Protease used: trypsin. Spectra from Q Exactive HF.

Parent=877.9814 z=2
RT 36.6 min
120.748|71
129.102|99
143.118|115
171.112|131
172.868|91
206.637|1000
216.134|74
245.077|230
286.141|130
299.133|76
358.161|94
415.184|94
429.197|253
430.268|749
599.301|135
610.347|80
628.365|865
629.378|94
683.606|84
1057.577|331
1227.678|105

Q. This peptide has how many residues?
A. Residue count: 17.

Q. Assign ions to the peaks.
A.
430.268  y4
628.365  y6
1057.577  y10
1227.678  y12
171.112  b2
286.141  b3
415.184  b4
599.301  b6
129.102  y1-H2O
216.134  y2-H2O
610.347  y6-H2O
143.118  a2
245.077  internal-DE
358.161  internal-DEL
429.197  internal-DELA

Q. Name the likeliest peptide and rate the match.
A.
#1 AVDELAVTNTIPTPVSK (99%)